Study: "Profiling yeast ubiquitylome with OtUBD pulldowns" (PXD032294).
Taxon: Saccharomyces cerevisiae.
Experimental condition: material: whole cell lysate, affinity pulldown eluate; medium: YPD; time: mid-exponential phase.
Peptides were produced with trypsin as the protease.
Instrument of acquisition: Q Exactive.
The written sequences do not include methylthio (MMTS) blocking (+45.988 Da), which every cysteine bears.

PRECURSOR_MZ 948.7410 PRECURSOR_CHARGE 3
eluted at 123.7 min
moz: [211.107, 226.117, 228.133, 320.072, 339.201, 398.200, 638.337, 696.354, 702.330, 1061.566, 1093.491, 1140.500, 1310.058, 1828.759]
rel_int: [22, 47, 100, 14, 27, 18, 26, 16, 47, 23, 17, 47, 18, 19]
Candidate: VQSTCPQLLEDSSSDDYLDHSM[+15.9949]VGR
Assignment confidence: 0.60
Next best: none close
Fragment matches: 211.107 (b2-NH3) | 226.117 (internal PQ) | 228.133 (b2) | 339.201 (internal PQL) | 398.200 (b4-H2O) | 638.337 (y6-CH4SO) | 696.354 (internal PQLLED) | 702.330 (y6) | 1093.491 (y9) | 1140.500 (y20++)